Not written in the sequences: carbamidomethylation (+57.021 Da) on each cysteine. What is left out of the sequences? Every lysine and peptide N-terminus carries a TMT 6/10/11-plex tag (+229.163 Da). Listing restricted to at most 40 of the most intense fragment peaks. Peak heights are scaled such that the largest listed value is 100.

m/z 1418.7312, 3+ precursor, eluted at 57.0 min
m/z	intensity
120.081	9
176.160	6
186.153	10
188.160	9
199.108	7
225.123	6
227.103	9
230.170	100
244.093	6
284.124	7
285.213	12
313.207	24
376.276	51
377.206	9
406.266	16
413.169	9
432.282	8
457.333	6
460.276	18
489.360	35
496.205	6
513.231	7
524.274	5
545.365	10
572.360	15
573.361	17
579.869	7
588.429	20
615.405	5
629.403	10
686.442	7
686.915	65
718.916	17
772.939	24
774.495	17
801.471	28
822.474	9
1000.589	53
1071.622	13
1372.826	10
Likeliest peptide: M[Oxidation]FILDKVEGDTCSLNEFSITGSTYAPIGEVQ[Deamidated]K
Posterior probability: 55%
Next best: other [45%]
Fragment assignments:
| m/z | ion |
|---|---|
| 230.17 | tag ion |
| 1000.59 | y7 |
| 376.28 | y1 |
| 801.47 | b5-CH4SO |
| 460.28 | b2-CH4SO |
| 573.36 | b3-CH4SO |
| 572.36 | internal-DKV |
| 1071.62 | y8 |
| 377.21 | b1 |
| 120.08 | imm F |
| 686.44 | b4-CH4SO |
| 524.27 | b2 |

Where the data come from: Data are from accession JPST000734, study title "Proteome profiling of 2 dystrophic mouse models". The sample derives from Mus musculus. Sample conditions: strain: C57BL/6 background; material: tibialis anterior muscle; health: mixed: healthy and Duchenne muscular dystrophy models; time: 80 weeks of age; multiplexed genotypes: wild type, mdx, mdx52 (3 mice each); fraction: IEF fraction 16. Digestion enzyme: trypsin. Instrument = Q Exactive; fragmentation = HCD.